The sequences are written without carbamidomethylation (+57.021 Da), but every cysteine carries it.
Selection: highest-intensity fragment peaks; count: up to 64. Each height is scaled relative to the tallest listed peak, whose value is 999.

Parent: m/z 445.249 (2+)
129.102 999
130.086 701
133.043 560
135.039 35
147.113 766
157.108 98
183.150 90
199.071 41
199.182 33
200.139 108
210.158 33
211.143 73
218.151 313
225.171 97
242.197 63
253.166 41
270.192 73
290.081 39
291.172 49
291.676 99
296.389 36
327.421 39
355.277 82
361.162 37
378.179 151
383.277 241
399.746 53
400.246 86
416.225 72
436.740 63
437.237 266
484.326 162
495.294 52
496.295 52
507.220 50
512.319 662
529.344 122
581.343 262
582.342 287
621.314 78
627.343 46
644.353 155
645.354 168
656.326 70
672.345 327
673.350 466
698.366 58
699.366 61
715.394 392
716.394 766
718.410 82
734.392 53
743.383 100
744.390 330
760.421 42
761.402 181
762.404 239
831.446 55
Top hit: RIIECAK
Assignment confidence: firm
Mods: only the fixed ones | Share of listed intensity explained: 56% | Backbone bonds with an ion: 5 of 6 | Protein match: Biotin carboxylase (lpg2664, Q5ZS55) | Order not fixed by the main ion series: R1-I2
Marked peaks:
129.102 999 y1-H2O
130.086 701 y1-NH3
133.043 560 imm(C(cam))
135.039 35 n/a
147.113 766 y1
157.108 98 n/a
183.150 90 n/a
199.071 41 n/a
199.182 33 n/a
200.139 108 y2-H2O
210.158 33 n/a
211.143 73 n/a
218.151 313 y2
225.171 97 n/a
242.197 63 a2
253.166 41 b2-NH3
270.192 73 b2
290.081 39 n/a
291.172 49 n/a
291.676 99 n/a
296.389 36 n/a
327.421 39 n/a
355.277 82 a3
361.162 37 n/a
378.179 151 y3
383.277 241 b3
399.746 53 n/a
400.246 86 n/a
416.225 72 n/a
436.740 63 precursor-NH3^2
437.237 266 n/a
484.326 162 a4
495.294 52 b4-NH3
496.295 52 n/a
507.220 50 y4
512.319 662 b4
529.344 122 n/a
581.343 262 n/a
582.342 287 n/a
621.314 78 n/a
627.343 46 n/a
644.353 155 a5
645.354 168 n/a
656.326 70 n/a
672.345 327 b5
673.350 466 n/a
698.366 58 n/a
699.366 61 n/a
715.394 392 a6
716.394 766 n/a
718.410 82 n/a
734.392 53 n/a
743.383 100 b6
744.390 330 n/a
760.421 42 n/a
761.402 181 n/a
762.404 239 n/a
831.446 55 n/a

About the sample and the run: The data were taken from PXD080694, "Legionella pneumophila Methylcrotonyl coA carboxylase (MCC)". Species listed for the study: Legionella pneumophila subsp. pneumophila and Legionella pneumophila subsp. pneumophila str. Philadelphia 1. Sample conditions: strain: Philadelphia 1 (ATCC 33152); extract: StrepXT affinity purification, SDS-PAGE gel band. Digestion: trypsin. The spectra were recorded on Orbitrap Exploris 240.